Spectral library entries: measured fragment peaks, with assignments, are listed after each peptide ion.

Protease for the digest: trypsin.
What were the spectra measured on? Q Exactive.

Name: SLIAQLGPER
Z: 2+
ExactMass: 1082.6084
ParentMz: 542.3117
mass_to_charge: [440.312, 86.097, 422.301, 246.156, 210.149, 120.081, 175.119, 173.128, 337.213, 147.076, 835.395, 770.417, 84.081, 201.123, 130.074, 257.197, 284.197, 143.118, 214.144, 336.228, 458.234, 89.060, 114.091, 133.086, 227.174, 136.076, 196.133, 87.048, 228.157, 571.319, 229.130, 313.248, 369.285, 330.275, 199.180, 167.082, 159.085, 883.501, 498.365, 221.128, 101.071, 763.408, 115.088, 219.136, 255.135, 586.330, 341.210, 699.377, 155.078, 224.128, 240.135, 99.044, 176.106, 112.087, 627.407, 323.196, 187.144, 253.149, 169.133, 203.102, 702.316, 145.052, 249.123, 241.154]
intensity: [100, 50, 47, 37, 27, 23, 16, 16, 14, 14, 11, 11, 11, 10, 10, 10, 10, 10, 9, 9, 9, 9, 8, 8, 7, 7, 7, 7, 7, 7, 6, 6, 5, 5, 5, 5, 5, 5, 4, 4, 4, 4, 4, 4, 4, 4, 4, 3, 3, 3, 3, 3, 3, 3, 3, 3, 3, 3, 3, 3, 3, 3, 3, 3]
ann: [null, "imm L/I", null, null, null, null, "y1", "a2", null, null, null, "y7", null, "b2", null, null, null, null, null, null, "y4", null, null, null, null, null, null, null, null, "y5", null, null, null, null, null, null, null, "y8", null, null, "imm Q", null, null, null, null, null, null, "y6", null, null, null, null, null, "imm R-NH3", null, null, null, null, null, null, null, null, null, null]
Posterior probability: 0.99

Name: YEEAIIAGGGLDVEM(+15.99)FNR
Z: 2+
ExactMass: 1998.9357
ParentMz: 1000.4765
mass_to_charge: [1217.593, 1671.806, 1146.554, 1330.677, 1281.590, 493.193, 1210.555, 1394.675, 293.114, 422.155, 265.118, 175.119, 330.130, 747.380, 606.277, 1089.529, 811.376, 1574.762, 1153.529, 561.256, 1039.616, 1443.766, 586.331, 183.115, 201.087, 578.282, 519.268, 1201.589, 926.402, 314.170, 216.098, 1177.600, 1032.510, 339.166, 256.127, 1096.506, 1590.932, 443.212, 1106.559, 229.120, 977.512, 906.481, 228.132, 185.129, 1292.616, 564.229, 243.131, 1507.759, 1263.575, 147.113, 623.230, 583.267, 1430.761, 1654.783, 929.518, 862.405, 662.241, 648.311, 371.120, 1406.662, 157.134, 1171.648, 425.203, 677.313]
intensity: [100, 95, 83, 79, 61, 58, 58, 45, 37, 27, 22, 22, 20, 19, 19, 19, 18, 16, 16, 14, 14, 14, 13, 13, 12, 11, 11, 11, 11, 10, 10, 10, 10, 10, 9, 9, 9, 9, 8, 8, 8, 8, 8, 8, 7, 7, 7, 7, 7, 7, 7, 6, 6, 6, 6, 6, 6, 6, 6, 6, 6, 5, 5, 5]
ann: ["y12-CH4SO", null, "y11-CH4SO", "y13-CH4SO", "y12", "b4", "y11", "y13", "b2", "b3", "a2", "y1", "EEA internal", "y6-CH4SO", "b5", "y10-CH4SO", "y6", null, "y10", null, null, "y14-CH4SO", null, null, null, "a5", "y4-CH4SO", null, "y7", "EAI internal", null, null, "y9-CH4SO", null, null, "y9", null, "EEAI internal", null, null, null, null, "GGL internal", null, null, null, null, "y14", "y12-H2O", null, null, "y4", null, null, null, "y7-CH4SO", null, "y5-CH4SO", null, null, null, null, null, null]
Posterior probability: 0.99

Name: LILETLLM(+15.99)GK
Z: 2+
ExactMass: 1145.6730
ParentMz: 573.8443
mass_to_charge: [86.097, 199.181, 89.060, 115.076, 133.087, 227.175, 215.135, 210.149, 120.081, 84.069, 87.046, 257.195, 95.071, 130.159, 175.145, 136.076, 175.117, 351.170, 856.510, 245.154, 147.101, 336.228, 193.123, 678.383, 243.132, 464.253, 261.142, 197.082, 920.512, 221.154, 205.073, 807.428, 113.060, 177.112, 157.134, 238.166, 151.091, 614.388, 203.104, 185.129, 217.124, 201.113, 255.134, 285.228, 272.172, 171.091, 153.091, 287.171, 167.106, 257.138, 277.143, 743.432, 337.210, 161.116, 103.076, 249.113, 187.141, 217.130, 142.159, 253.125, 395.291, 577.339, 161.134, 169.086]
intensity: [100, 56, 46, 43, 39, 22, 20, 18, 18, 16, 14, 14, 13, 13, 13, 12, 12, 12, 12, 11, 11, 11, 11, 10, 10, 10, 10, 10, 9, 8, 8, 8, 8, 7, 7, 7, 7, 7, 7, 7, 6, 6, 6, 6, 6, 6, 6, 6, 6, 6, 5, 5, 5, 5, 5, 5, 5, 5, 5, 5, 5, 5, 5, 5]
ann: ["imm L/I", "a2", null, null, null, "b2", null, null, null, null, null, null, null, null, null, null, null, "y3", "y8-CH4SO", null, null, null, null, "y6", null, "y4", null, null, "y8", null, null, "y7", null, null, null, null, null, "y6-CH4SO", null, null, null, null, null, null, null, null, null, "y3-CH4SO", null, null, null, "y7-CH4SO", null, null, null, null, null, null, null, null, null, "y5", null, null]
Posterior probability: 0.99

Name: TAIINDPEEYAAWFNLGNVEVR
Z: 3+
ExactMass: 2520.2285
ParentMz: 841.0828
mass_to_charge: [673.362, 900.489, 1047.558, 1233.637, 786.446, 274.187, 983.468, 1304.671, 175.119, 173.092, 286.176, 356.145, 1030.532, 616.342, 776.403, 485.283, 403.227, 883.463, 847.441, 1375.710, 227.102, 502.297, 1470.745, 851.440, 187.095, 210.025, 911.455, 661.285, 1270.593, 262.118, 628.330, 519.208, 1146.531, 241.154, 343.161, 1217.575, 1165.538, 1216.610, 199.181, 399.260, 890.353, 228.134, 401.218, 456.245, 918.476, 306.160, 819.314, 932.396, 258.123, 854.424, 1003.440, 1058.533, 1288.617, 448.198, 200.138, 471.172, 632.352, 419.228, 611.302, 689.372, 498.219, 799.431, 754.392, 227.175]
intensity: [100, 97, 81, 41, 40, 26, 25, 22, 21, 20, 20, 18, 16, 14, 14, 14, 13, 12, 12, 12, 11, 10, 9, 9, 8, 8, 8, 8, 8, 7, 7, 7, 7, 7, 6, 6, 6, 6, 6, 6, 6, 6, 6, 5, 5, 5, 5, 5, 5, 5, 5, 4, 4, 4, 4, 4, 4, 4, 4, 4, 4, 4, 4, 4]
ann: ["y6", "y8", "y9", "y10", "y7", "y2", "b9", "y11", "y1", "b2", "b3", "PEE internal", "y9-NH3", "y5", null, null, "y3", "y8-NH3", null, "y12", "PE internal", "y4", null, null, null, null, null, "PEEYAA internal", "b12-H2O", "FN internal", "b6", "PEEY internal", "b10", null, "IND internal", "b11", null, "y10-NH3", "II-CO internal", "b4", null, "IN internal", null, "IIND internal", null, null, null, null, "AW internal", "b8", null, null, null, "WFN internal", "IN-CO internal", "DPEE internal", null, null, "b6-NH3", null, null, null, null, "II internal"]
Posterior probability: 0.99

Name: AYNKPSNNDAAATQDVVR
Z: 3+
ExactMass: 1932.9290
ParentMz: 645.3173
mass_to_charge: [131.070, 1080.544, 149.081, 136.076, 207.113, 788.426, 859.463, 129.056, 717.389, 175.119, 246.156, 129.103, 223.118, 143.081, 205.107, 835.395, 770.342, 115.085, 616.342, 373.255, 528.205, 488.284, 113.061, 235.108, 499.258, 187.097, 930.501, 101.064, 226.118, 297.155, 120.081, 564.315, 721.369, 469.251, 201.086, 272.124, 279.144, 1930.050, 102.055, 173.090, 243.143, 770.414, 821.416, 293.214, 950.457, 1004.445, 417.245, 1021.499, 119.070, 315.165, 463.220, 302.113, 804.367, 732.327, 233.115, 229.114, 218.150, 259.173, 371.191, 841.453, 599.315, 353.180, 320.142, 819.407]
intensity: [100, 87, 82, 77, 73, 71, 61, 60, 54, 49, 42, 40, 37, 32, 30, 30, 30, 28, 28, 27, 26, 25, 24, 23, 22, 20, 20, 20, 19, 17, 17, 17, 17, 17, 16, 16, 16, 16, 15, 15, 15, 15, 14, 13, 13, 13, 13, 13, 13, 13, 13, 12, 11, 10, 10, 10, 10, 10, 10, 10, 10, 9, 9, 9]
ann: [null, null, null, "imm Y", "a2", "y7", "y8", null, "y6", "y1", null, null, null, null, null, null, null, null, "y5", "y3", "PSNND internal", "y4", null, "b2", null, null, "y9", null, null, null, null, null, null, null, null, null, null, null, null, null, null, "y7-H2O", null, null, null, "b9", null, null, null, "AAAT internal", null, null, null, null, null, null, null, null, null, "y8-H2O", "y5-NH3", null, null, null]
Posterior probability: 0.99